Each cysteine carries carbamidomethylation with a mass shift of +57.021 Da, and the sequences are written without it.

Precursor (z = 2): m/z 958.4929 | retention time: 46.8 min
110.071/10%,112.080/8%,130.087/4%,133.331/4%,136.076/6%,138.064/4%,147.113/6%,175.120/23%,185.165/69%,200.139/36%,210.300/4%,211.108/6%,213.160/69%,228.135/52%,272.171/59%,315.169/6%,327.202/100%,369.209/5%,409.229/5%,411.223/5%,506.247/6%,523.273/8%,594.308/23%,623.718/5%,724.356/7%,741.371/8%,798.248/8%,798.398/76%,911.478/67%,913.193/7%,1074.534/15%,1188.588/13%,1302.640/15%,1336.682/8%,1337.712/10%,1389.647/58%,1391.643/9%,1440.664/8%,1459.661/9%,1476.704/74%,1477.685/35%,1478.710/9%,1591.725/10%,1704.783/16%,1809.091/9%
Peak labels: [(110.071, "immonium H"), (136.076, "immonium Y"), (175.120, "y_1"), (185.165, "a_2"), (200.139, "IN-CO internal"), (213.160, "b_2"), (228.135, "IN internal"), (272.171, "y_2"), (327.202, "b_3"), (409.229, "y_3"), (506.247, "y_4-NH3"), (523.273, "y_4"), (594.308, "y_5"), (724.356, "y_6-NH3"), (741.371, "y_6"), (798.398, "y_7"), (911.478, "y_8"), (1074.534, "y_9"), (1188.588, "y_10"), (1302.640, "y_11"), (1389.647, "y_12"), (1459.661, "y_13-NH3"), (1476.704, "y_13")]
Best match: VINLSSNNYLGFANHPR
Conf.: secure
Other candidates: none found
Elemental formula: C85H130N26O25
Calculated mass: 1914.9700 Da
Precursor error: +0.6 ppm
Share of listed intensity explained: 81%
Bonds covered: 15 of 16
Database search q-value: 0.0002
Order not fixed by the main ion series: V1-I2

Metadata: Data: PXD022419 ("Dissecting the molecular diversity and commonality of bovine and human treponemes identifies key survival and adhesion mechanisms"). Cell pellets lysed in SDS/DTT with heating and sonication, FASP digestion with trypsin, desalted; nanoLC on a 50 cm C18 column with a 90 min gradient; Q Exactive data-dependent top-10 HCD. The sample: organism: Treponema pedis; material: cell pellet. Digestion protease: trypsin. The measurements were made on Q Exactive.